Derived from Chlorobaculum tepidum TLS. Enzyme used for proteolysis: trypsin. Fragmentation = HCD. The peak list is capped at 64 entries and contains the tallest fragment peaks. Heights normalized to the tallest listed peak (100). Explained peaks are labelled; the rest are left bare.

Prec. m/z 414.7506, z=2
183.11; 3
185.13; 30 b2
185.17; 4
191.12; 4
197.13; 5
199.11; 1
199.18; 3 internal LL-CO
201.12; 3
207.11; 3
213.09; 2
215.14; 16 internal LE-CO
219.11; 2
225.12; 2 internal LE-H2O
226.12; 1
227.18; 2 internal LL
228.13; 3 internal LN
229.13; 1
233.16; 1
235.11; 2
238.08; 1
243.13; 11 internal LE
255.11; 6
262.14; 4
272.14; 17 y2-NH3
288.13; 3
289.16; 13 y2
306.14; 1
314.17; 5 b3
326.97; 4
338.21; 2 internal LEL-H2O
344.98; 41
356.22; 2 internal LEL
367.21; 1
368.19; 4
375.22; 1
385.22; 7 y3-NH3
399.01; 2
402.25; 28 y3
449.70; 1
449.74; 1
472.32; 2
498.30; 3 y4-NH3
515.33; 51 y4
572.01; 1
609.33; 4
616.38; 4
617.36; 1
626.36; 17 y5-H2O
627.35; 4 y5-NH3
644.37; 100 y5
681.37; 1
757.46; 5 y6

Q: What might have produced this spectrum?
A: ALELLNR
Conf.: 99%
Lower-ranked matches: -

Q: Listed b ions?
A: b2 and b3.

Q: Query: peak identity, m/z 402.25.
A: At m/z 402.25: y3, corresponding to the last 3 residues (LNR), charge 1+.